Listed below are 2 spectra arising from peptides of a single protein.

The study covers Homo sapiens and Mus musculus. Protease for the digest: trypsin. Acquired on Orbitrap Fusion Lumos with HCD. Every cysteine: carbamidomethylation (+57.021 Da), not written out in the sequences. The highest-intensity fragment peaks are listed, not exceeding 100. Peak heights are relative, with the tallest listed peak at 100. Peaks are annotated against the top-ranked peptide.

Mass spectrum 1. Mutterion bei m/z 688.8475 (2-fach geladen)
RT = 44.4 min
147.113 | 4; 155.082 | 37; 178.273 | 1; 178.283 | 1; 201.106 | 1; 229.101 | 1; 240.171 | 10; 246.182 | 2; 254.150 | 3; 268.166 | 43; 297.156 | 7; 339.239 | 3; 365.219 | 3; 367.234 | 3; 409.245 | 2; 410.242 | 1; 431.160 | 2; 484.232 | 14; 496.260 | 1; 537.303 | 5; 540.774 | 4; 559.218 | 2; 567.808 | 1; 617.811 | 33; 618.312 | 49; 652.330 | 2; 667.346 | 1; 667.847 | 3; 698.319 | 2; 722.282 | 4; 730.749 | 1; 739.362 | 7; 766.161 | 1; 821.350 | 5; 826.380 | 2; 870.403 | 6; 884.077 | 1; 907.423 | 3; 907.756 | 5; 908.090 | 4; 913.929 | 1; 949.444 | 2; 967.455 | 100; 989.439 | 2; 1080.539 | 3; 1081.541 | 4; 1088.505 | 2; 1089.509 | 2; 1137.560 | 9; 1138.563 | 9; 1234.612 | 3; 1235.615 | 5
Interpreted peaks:
y1 147.11
y2 246.18
y3 409.25
y4 537.30
y5 652.33
y6 739.36
y7 870.40
y8 967.46
y8 2+ 484.23
y9 1080.54
y9 2+ 540.77
y10 1137.56
y11 1234.61
y11 2+ 617.81
b3 297.16
b4 410.24
y8-H2O 949.44
int(PG) 155.08
int(PM-CO) 201.11
int(PM) 229.10
int(PGL) 268.17
int(PGLP) 365.22
int(PMSD) 431.16
int(PGLPM) 496.26
int(PMSDQ) 559.22
int(PMSDQY) 722.28
y11 2+ isotope 618.31
y9 isotope 1081.54
y10 isotope 1138.56
Matches:
* [Carbamyl]-VPGLPMSDQYVK - high

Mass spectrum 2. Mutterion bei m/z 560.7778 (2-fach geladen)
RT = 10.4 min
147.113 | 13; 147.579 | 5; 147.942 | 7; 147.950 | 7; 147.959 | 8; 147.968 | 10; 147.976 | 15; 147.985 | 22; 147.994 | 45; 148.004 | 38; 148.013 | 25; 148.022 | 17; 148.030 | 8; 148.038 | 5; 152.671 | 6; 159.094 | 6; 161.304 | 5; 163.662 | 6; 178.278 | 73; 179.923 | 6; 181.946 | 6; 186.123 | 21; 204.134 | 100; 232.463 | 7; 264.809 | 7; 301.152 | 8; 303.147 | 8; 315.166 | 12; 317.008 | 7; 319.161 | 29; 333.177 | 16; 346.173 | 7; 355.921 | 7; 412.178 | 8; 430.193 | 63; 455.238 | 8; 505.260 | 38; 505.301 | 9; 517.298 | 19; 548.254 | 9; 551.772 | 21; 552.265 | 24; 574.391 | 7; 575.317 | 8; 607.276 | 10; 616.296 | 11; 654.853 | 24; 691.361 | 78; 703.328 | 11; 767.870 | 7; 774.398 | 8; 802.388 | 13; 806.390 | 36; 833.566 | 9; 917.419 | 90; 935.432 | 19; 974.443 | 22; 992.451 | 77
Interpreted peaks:
y1 147.11
y2 204.13
y3 319.16
y5 505.26
y7 691.36
y8 806.39
y9 935.43
y10 992.45
b2 186.12
b3 315.17
b4 430.19
b6 616.30
b7 703.33
b8 802.39
b9 917.42
b10 974.44
y3-H2O 301.15
b4-H2O 412.18
a8 774.40
precursor-H2O 2+ 551.77
precursor-NH3 2+ 552.27
Matches:
* KGEN[Deamidated]SVSVDGK - very high

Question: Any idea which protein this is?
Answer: AP-3 complex subunit delta-1 (AP3D1, O14617, Homo sapiens).

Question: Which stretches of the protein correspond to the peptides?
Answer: VPGLPMSDQYVK (715-726), KGENSVSVDGK (1122-1132).

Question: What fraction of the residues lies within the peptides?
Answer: They cover 23 of 1153 residues (2%).